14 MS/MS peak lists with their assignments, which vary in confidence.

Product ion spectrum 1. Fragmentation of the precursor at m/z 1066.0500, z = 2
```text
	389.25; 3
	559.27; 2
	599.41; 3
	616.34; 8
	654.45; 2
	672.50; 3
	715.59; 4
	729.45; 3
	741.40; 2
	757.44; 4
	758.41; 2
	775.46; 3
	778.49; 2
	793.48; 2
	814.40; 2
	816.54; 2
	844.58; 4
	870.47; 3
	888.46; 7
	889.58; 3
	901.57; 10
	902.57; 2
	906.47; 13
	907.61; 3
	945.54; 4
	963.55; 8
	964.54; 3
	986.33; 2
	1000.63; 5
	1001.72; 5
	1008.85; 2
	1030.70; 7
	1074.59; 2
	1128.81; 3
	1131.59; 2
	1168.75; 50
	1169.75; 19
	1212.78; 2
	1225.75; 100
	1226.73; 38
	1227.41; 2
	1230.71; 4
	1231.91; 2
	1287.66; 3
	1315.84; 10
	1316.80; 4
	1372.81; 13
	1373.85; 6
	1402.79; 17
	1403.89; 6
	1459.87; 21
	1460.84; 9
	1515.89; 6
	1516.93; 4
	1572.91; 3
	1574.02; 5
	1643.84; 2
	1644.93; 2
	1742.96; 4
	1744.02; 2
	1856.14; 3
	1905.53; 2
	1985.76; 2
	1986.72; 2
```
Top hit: VQDSEISFPAGVE[+57.0215]VQVLEK [75%]
Matched peaks:
- 389.25: y(3)
- 559.27: b(5)
- 599.41: y(5)-NH3
- 616.34: y(5)
- 654.45: b(6)-H2O
- 672.50: b(6)
- 715.59: y(6)
- 741.40: b(7)-H2O
- 888.46: b(8)-H2O
- 901.57: y(7)
- 902.57: y(7) isotope
- 906.47: b(8)
- 907.61: b(8) isotope
- 1000.63: y(8)
- 1074.59: b(10)
- 1128.81: y(10)
- 1131.59: b(11)
- 1212.78: b(12)-H2O
- 1225.75: y(11)
- 1226.73: y(11) isotope
- 1230.71: b(12)
- 1372.81: y(12)
- 1373.85: y(12) isotope
- 1459.87: y(13)
- 1460.84: y(13) isotope
- 1515.89: b(14)
- 1516.93: b(14) isotope
- 1572.91: y(14)
- 1643.84: b(15)
- 1644.93: b(15) isotope
- 1742.96: b(16)
- 1744.02: b(16) isotope
- 1856.14: b(17)

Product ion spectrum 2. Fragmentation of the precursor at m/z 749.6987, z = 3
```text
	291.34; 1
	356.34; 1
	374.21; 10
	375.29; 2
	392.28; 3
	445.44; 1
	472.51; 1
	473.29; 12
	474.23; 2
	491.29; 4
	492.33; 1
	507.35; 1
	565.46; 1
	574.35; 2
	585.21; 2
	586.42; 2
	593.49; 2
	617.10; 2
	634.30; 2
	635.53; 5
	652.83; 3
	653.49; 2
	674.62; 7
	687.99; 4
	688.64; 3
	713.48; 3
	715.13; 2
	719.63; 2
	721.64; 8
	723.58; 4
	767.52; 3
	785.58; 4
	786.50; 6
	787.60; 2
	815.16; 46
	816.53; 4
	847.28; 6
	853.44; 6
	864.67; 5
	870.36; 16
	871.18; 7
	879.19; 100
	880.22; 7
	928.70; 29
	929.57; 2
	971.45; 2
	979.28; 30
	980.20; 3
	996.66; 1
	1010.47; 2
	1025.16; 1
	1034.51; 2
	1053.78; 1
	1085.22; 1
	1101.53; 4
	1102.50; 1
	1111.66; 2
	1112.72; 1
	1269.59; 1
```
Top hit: [+27.9949]-YVTVQPYTSQSKDEIGFEK [40%]
Matched peaks:
- 374.21: b(3)-H2O
- 375.29: b(3)-H2O isotope
- 392.28: b(3)
- 473.29: b(4)-H2O
- 474.23: b(4)-H2O isotope
- 491.29: b(4)
- 492.33: b(4) isotope
- 586.42: y(15)+++
- 634.30: y(11)++
- 815.16: y(14)++
- 870.36: y(15)-NH3++ or y(15)-H2O++
- 879.19: y(15)++
- 928.70: y(16)++
- 979.28: y(17)++

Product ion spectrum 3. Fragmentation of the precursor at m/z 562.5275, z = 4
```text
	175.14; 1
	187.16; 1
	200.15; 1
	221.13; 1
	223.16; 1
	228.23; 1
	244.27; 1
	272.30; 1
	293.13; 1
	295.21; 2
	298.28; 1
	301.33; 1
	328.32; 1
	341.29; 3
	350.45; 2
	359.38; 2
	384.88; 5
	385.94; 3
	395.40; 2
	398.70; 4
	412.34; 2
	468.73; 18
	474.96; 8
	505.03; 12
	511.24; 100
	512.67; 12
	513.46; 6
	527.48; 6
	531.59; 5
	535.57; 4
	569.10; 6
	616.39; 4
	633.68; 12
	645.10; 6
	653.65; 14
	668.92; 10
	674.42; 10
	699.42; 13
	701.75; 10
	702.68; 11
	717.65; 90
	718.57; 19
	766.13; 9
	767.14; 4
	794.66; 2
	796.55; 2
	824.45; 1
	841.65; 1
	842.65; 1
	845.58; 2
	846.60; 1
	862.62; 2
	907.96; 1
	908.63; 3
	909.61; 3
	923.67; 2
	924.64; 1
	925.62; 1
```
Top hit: [+27.9949]-ASGDKETPPAEGEGHEAPIAKK [25%] / AS[+27.9949]GDKETPPAEGEGHEAPIAKK [10%]
Too few site-determining ions to place the modification firmly.
Matched peaks (best match):
- 511.24: y(15)+++
- 569.10: y(11)++
- 616.39: b(6)
- 633.68: y(12)++
- 699.42: b(7)-H2O
- 717.65: y(14)++
- 766.13: y(15)++

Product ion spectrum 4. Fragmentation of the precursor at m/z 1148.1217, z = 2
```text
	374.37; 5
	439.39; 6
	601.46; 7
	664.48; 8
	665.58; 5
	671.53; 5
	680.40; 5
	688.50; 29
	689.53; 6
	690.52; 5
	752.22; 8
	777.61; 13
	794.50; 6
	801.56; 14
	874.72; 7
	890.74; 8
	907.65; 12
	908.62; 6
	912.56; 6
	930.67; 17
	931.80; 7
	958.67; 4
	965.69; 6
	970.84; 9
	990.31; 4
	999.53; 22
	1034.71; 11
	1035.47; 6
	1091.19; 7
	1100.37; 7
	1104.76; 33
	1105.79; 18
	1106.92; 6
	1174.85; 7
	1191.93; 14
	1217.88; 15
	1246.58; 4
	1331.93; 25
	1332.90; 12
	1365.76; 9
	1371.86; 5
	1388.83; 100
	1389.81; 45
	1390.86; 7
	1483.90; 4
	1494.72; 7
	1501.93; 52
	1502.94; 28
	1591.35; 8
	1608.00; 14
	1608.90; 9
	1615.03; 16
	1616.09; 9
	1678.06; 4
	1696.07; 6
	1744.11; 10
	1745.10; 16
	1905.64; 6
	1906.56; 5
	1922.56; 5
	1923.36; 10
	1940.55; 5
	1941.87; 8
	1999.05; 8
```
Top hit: no reliable match

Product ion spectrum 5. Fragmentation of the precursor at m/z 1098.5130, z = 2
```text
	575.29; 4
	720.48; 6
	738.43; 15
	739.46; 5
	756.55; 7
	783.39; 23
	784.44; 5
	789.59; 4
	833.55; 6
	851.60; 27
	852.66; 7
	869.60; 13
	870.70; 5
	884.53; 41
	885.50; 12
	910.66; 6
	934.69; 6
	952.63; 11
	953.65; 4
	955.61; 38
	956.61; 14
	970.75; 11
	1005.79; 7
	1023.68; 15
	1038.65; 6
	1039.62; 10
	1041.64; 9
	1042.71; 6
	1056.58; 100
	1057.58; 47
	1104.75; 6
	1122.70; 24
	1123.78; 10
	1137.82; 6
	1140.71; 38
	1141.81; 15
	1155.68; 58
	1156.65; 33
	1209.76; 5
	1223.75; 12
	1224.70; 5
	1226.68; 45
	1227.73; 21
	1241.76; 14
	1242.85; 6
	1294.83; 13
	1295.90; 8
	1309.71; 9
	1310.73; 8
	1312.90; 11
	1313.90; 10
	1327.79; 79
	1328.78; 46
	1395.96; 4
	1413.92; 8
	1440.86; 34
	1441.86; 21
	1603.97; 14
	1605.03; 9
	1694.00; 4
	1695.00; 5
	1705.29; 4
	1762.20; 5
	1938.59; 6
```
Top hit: unknown

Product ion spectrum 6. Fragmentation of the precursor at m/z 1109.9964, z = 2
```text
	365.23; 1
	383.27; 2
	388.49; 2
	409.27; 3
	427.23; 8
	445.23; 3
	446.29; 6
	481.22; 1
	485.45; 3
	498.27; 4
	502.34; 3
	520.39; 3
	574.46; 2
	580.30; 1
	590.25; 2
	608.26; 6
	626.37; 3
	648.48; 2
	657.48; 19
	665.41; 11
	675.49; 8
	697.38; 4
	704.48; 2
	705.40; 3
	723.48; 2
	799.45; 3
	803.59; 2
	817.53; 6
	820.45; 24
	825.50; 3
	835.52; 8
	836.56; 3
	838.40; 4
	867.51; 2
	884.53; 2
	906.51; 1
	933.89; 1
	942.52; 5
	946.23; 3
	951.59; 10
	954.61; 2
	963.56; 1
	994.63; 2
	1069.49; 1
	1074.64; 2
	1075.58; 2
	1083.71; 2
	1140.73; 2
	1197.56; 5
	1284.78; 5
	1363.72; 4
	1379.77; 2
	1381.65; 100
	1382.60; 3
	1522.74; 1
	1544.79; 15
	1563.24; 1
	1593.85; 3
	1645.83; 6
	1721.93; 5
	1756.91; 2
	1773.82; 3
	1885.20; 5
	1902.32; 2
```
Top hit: [+57.0215]-FIQQTYPSGGEEQAQYC[+57.0215]R [70%]
Matched peaks:
- 446.29: b(3)
- 498.27: y(3)
- 626.37: y(4)
- 657.48: b(5)-H2O
- 675.49: b(5)
- 697.38: y(5)
- 820.45: b(6)-H2O
- 825.50: y(6)
- 838.40: b(6)
- 942.52: y(16)-H2O++
- 951.59: y(16)++
- 954.61: y(7)
- 1197.56: y(10)
- 1284.78: y(11)
- 1363.72: y(12)-H2O
- 1381.65: y(12)
- 1382.60: y(12) isotope
- 1522.74: b(13)
- 1544.79: y(13)
- 1593.85: b(14)
- 1645.83: y(14)
- 1721.93: b(15)
- 1773.82: y(15)

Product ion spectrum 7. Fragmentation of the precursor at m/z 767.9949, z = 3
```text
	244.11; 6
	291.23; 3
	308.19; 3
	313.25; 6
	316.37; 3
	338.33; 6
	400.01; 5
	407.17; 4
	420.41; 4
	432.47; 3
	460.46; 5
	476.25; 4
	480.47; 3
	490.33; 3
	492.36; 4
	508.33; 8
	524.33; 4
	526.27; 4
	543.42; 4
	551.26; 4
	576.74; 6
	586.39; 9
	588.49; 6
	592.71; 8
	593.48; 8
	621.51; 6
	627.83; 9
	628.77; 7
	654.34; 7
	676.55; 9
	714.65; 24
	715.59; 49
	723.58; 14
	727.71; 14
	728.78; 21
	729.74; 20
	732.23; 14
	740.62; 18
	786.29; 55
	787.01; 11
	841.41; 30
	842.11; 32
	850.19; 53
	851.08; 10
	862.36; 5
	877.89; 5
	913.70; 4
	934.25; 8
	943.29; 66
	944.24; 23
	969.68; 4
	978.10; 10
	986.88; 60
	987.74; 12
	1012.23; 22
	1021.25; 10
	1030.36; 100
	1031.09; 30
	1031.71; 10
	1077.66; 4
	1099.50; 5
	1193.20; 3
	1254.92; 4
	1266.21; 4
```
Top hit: DQSSWQNSDASQEVGGH[+57.0215]QER [45%] / DQSSWQNSDASQEVGGHQE[+57.0215]R [20%]
Too few site-determining ions to place the modification firmly.
Matched peaks (best match):
- 244.11: b(2)
- 420.41: y(7)++
- 551.26: b(10)-H2O++
- 627.83: y(11)++
- 676.55: y(12)-H2O++
- 728.78: y(13)++
- 732.23: b(6) or b(13)++
- 740.62: y(6)
- 786.29: y(14)++
- 850.19: y(15)++
- 943.29: y(16)++
- 986.88: y(17)++
- 1021.25: y(18)-H2O++ or y(18)-NH3++
- 1030.36: y(18)++ or b(9)-H2O

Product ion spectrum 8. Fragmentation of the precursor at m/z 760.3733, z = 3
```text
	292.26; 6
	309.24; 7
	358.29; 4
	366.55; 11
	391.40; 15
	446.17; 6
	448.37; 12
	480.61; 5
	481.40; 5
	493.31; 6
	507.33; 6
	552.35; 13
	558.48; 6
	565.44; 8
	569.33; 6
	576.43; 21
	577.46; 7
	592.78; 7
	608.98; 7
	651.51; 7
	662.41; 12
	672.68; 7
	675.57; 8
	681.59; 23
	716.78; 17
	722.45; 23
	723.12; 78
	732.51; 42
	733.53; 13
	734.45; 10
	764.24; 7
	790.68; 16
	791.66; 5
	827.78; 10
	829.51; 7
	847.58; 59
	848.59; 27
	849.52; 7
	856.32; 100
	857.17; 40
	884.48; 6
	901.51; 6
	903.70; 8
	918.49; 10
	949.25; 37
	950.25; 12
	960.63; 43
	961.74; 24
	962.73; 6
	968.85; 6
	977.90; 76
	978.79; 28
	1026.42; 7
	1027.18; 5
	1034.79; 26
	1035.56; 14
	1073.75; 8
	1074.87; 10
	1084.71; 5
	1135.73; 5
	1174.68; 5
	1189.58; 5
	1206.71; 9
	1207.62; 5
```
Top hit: NPNGWWYC[+57.0215]QILDGVK[+57.0215]PFK [65%] / NPNGWWYC[+57.0215]QILDGVKPFK[+57.0215] [5%]
Too few site-determining ions to place the modification firmly.
Matched peaks (best match):
- 309.24: b(3)-NH3
- 391.40: y(3)
- 552.35: b(5)-NH3
- 558.48: y(4)-H2O
- 569.33: b(5)
- 576.43: y(4)
- 577.46: y(4) isotope
- 675.57: y(5)
- 681.59: y(11)++
- 722.45: y(17)+++
- 732.51: y(6)
- 733.53: y(6) isotope
- 829.51: y(7)-H2O
- 847.58: y(7)
- 848.59: y(7) isotope
- 856.32: y(13)++
- 901.51: b(7)-NH3
- 918.49: b(7)
- 949.25: y(14)++
- 960.63: y(8)
- 961.74: y(8) isotope
- 977.90: y(15)++
- 1034.79: y(16)++
- 1073.75: y(9)

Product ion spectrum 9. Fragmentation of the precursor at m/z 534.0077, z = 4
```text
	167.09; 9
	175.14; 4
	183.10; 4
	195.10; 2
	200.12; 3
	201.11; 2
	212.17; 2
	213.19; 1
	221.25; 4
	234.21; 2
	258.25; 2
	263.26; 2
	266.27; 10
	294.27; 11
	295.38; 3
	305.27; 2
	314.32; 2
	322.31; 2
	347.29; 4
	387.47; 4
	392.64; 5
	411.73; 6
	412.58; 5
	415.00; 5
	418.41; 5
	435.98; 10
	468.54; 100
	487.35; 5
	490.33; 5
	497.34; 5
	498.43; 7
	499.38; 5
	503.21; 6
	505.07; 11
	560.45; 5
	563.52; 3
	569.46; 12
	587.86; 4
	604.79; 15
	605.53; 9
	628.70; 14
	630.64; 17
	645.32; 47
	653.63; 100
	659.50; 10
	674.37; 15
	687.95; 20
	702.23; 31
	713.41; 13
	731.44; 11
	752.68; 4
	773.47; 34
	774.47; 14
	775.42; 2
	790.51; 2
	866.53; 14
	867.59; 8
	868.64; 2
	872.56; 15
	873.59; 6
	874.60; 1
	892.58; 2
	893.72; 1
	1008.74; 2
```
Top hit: [+42.0106]-ASGDKETPPAEGEGHEAPIAK [85%]
PTMs: acetylation on the N-terminus; Theoretical neutral mass: 2132.0022 Da; Backbone bonds with an ion: 8 of 20; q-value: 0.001; Source protein: SH3 and PX domain-containing protein 2A (SH3PXD2A, Q5TCZ1); Location: 355-375; Species: Homo sapiens
Matched peaks:
- 415.00: b(8)++
- 468.54: y(14)+++
- 505.07: y(10)++
- 563.52: b(11)++
- 569.46: y(11)++
- 628.70: y(6)
- 630.64: b(6)
- 645.32: y(19)+++
- 653.63: y(13)++
- 674.37: y(20)+++
- 702.23: y(14)++
- 713.41: b(7)-H2O
- 731.44: b(7)
- 752.68: y(15)++
- 1008.74: y(10)

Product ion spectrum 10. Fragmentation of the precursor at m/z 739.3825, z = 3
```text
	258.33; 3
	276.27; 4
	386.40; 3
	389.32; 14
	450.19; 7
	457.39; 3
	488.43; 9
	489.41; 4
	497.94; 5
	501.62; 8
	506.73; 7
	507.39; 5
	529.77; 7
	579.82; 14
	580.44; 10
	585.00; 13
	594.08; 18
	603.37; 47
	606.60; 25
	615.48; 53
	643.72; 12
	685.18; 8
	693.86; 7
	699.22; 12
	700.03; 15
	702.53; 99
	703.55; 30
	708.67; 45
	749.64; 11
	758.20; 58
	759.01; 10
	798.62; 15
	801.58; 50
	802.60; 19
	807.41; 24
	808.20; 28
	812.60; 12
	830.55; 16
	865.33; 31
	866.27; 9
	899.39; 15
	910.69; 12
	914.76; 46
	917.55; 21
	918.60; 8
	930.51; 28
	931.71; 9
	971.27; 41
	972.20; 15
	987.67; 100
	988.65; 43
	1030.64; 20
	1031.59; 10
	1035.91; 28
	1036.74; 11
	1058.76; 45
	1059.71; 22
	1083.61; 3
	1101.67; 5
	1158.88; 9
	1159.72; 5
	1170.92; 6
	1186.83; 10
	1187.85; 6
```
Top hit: KQEN[+0.9840]SELSLQAGEVVDVIEK [55%] / KQ[+0.9840]ENSELSLQAGEVVDVIEK [40%]
Too few site-determining ions to place the modification firmly.
Source protein: SH3 and PX domain-containing protein 2A (SH3PXD2A, Q5TCZ1); Location: 179-198; Species: Homo sapiens
Matched peaks (best match):
- 258.33: y(2)-H2O
- 276.27: y(2)
- 386.40: b(3)
- 389.32: y(3)
- 488.43: y(4)
- 529.77: y(10)++
- 579.82: b(10)++
- 585.00: y(11)-H2O++
- 594.08: y(11)++
- 603.37: y(5)
- 606.60: b(11)-H2O++
- 615.48: b(11)++
- 685.18: y(13)-H2O++
- 693.86: y(13)++
- 702.53: y(6)
- 703.55: y(6) isotope
- 708.67: b(13)++
- 758.20: b(14)++
- 798.62: b(15)-H2O++
- 801.58: y(7)
- 802.60: y(7) isotope
- 807.41: b(15)++
- 830.55: b(7)
- 865.33: b(16)++
- 914.76: b(17)++
- 917.55: b(8)
- 918.60: b(8) isotope
- 930.51: y(8)
- 971.27: b(18)++
- 987.67: y(9)
- 988.65: y(9) isotope
- 1030.64: b(9)
- 1031.59: b(9) isotope
- 1035.91: b(19)++ or y(19)-H2O++
- 1058.76: y(10)
- 1059.71: y(10) isotope
- 1186.83: y(11)
- 1187.85: y(11) isotope

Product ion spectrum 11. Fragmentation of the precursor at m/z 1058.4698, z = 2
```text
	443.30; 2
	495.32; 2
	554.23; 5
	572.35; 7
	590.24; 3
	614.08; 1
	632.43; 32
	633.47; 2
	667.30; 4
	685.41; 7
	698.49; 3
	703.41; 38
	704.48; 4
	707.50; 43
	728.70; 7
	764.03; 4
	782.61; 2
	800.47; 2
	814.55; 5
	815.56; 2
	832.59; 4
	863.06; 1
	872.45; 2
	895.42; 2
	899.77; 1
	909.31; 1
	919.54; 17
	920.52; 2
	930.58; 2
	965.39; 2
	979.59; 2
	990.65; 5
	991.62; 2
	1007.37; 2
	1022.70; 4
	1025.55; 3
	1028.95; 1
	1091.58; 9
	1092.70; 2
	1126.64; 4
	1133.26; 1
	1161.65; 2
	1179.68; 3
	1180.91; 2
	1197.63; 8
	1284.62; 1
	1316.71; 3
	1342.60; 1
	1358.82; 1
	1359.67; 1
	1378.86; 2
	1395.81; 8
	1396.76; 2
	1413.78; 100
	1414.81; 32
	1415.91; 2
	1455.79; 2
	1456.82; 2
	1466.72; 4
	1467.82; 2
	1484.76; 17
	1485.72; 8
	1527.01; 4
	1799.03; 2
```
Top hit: [+42.0106]-SEDSELPPQTASEAPSEGSR [35%]
Matched peaks:
- 443.30: b(4)-H2O
- 572.35: b(5)-H2O
- 590.24: b(5)
- 632.43: y(6)
- 633.47: y(6) isotope
- 698.49: y(14)-H2O++
- 703.41: y(7) or b(6)
- 707.50: y(14)++
- 764.03: y(15)++
- 800.47: b(7)
- 814.55: y(8)-H2O
- 832.59: y(8)
- 919.54: y(9)
- 920.52: y(9) isotope
- 990.65: y(10)
- 991.62: y(10) isotope
- 1025.55: b(9)
- 1091.58: y(11)
- 1092.70: y(11) isotope
- 1126.64: b(10)
- 1179.68: b(11)-H2O
- 1197.63: b(11)
- 1316.71: y(13)
- 1413.78: y(14)
- 1414.81: y(14) isotope
- 1456.82: a(14)
- 1466.72: b(14)-H2O
- 1484.76: b(14)
- 1485.72: b(14) isotope
- 1527.01: y(15)

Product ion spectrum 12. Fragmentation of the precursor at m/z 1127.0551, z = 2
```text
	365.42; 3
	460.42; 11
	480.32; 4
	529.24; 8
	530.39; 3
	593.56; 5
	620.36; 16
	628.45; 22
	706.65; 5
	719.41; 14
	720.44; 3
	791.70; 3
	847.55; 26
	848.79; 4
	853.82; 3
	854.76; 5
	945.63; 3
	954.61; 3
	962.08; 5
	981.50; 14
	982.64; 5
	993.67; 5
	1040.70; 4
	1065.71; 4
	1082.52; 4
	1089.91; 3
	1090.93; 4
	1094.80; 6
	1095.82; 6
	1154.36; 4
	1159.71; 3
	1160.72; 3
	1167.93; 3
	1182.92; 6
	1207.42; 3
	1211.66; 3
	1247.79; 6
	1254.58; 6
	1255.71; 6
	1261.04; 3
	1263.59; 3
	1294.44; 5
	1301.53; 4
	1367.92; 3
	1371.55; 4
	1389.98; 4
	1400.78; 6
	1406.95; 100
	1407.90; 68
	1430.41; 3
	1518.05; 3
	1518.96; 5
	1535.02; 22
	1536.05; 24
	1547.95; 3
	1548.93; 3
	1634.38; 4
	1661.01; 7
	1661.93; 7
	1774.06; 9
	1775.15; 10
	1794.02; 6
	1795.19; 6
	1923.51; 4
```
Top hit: [+57.0215]-C[+57.0215]IEC[+57.0215]VQPQSLQFIIDAFK [70%]
Matched peaks:
- 365.42: y(3)
- 460.42: b(3)
- 480.32: y(4)
- 593.56: y(5)
- 620.36: b(4)
- 706.65: y(6)
- 719.41: b(5)
- 720.44: b(5) isotope
- 847.55: b(6)
- 962.08: y(16)++
- 1094.80: y(9)
- 1159.71: b(9)
- 1389.98: y(12)-NH3
- 1400.78: b(11)
- 1406.95: y(12)
- 1407.90: y(12) isotope
- 1518.05: y(13)-NH3
- 1535.02: y(13)
- 1536.05: y(13) isotope
- 1547.95: b(12)
- 1661.01: b(13)
- 1661.93: b(13) isotope
- 1774.06: b(14)
- 1775.15: b(14) isotope
- 1794.02: y(15)
- 1795.19: y(15) isotope

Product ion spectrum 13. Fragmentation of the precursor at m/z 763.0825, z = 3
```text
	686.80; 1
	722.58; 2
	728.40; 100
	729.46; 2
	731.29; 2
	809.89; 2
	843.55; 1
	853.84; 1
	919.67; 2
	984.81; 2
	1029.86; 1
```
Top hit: no reliable match

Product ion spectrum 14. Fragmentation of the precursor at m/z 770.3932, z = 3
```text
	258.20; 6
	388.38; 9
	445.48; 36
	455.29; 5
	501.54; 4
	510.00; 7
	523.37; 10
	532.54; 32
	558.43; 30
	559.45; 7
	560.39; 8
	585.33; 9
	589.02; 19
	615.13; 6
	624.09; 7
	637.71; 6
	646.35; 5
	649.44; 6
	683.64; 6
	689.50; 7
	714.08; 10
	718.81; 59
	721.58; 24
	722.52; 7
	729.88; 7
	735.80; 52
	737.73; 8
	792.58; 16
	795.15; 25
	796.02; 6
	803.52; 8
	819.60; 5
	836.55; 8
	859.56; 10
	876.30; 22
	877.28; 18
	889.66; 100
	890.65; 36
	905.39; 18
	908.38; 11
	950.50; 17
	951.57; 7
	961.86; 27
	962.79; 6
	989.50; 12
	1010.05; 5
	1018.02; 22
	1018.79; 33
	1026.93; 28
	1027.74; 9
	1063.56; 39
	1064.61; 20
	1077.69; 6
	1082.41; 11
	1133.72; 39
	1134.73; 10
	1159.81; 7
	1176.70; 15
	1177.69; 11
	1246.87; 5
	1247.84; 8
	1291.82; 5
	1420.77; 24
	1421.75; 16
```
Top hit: [+57.0215]-SLSQSFENLLDEPAYGLIQK [60%]
Matched peaks:
- 388.38: y(3)
- 445.48: y(8)++
- 455.29: b(4)-H2O
- 501.54: y(4)
- 510.00: y(9)++
- 532.54: b(9)++
- 558.43: y(5)
- 559.45: y(5) isotope
- 560.39: b(5)
- 589.02: b(10)++
- 615.13: y(11)-H2O++
- 624.09: y(11)++
- 646.35: b(11)++
- 689.50: b(6)-H2O
- 721.58: y(6)
- 722.52: y(6) isotope
- 737.73: y(13)++
- 792.58: y(7)
- 795.15: b(14)++
- 836.55: b(7)
- 889.66: y(8)
- 890.65: y(8) isotope
- 905.39: b(16)++
- 950.50: b(8)
- 951.57: b(8) isotope
- 961.86: b(17)++
- 1018.79: y(9)
- 1026.93: y(18)++
- 1063.56: b(9)
- 1064.61: b(9) isotope
- 1082.41: b(19)++
- 1133.72: y(10)
- 1134.73: y(10) isotope
- 1176.70: b(10)
- 1177.69: b(10) isotope
- 1246.87: y(11)
- 1291.82: b(11)
- 1420.77: b(12)
- 1421.75: b(12) isotope

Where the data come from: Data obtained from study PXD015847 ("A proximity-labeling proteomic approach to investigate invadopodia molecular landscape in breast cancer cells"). The biological material was derived from Homo sapiens. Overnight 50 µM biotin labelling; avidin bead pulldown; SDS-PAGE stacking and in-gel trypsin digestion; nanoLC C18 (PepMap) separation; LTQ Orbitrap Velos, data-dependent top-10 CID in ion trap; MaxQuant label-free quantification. Protease for the digest: trypsin. The spectra were recorded on LTQ Orbitrap Velos. Fragment m/z values are accurate only to about 0.5.